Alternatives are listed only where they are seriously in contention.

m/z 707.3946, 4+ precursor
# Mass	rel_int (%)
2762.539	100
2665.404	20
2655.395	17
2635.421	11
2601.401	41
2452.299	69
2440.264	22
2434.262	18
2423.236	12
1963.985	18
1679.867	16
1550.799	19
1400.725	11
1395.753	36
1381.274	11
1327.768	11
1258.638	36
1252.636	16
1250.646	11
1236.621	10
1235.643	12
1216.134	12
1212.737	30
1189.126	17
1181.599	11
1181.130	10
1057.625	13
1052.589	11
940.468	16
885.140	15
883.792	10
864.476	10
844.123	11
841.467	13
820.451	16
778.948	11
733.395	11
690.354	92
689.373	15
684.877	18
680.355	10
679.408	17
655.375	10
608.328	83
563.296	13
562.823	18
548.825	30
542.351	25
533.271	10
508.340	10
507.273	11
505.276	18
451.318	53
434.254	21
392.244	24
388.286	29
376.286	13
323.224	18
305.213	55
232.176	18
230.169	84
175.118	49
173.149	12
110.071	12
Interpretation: (+304.21)-EEEK(+304.21)M(+15.99)EVDEAEK(+304.21)K(+304.21)
Match confidence: 90%
Share of listed intensity explained: 16% | Bond coverage: 8 of 12 | From protein: 26S proteasome non-ATPase regulatory subunit 1 (Psmd1, Q3TXS7) | Position in protein: 850-862 | Taxon: Mus musculus | Residues whose order the peaks leave open: E3-K4, M5-E6, A10-K12
Peak assignments: whole tag at 305.213 | b1+ at 434.254 | y1+ at 451.318 | y4++ at 542.351 | b4++ at 562.823 | b2+ at 563.296 | y6-H2O++ at 655.375 | y5+ at 1212.737 | y6+ at 1327.768 | b6+ at 1400.725

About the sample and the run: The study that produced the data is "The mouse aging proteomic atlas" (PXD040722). The sample was taken from Mus musculus. Peptides were generated by digestion with trypsin. Recorded on Orbitrap Fusion Lumos.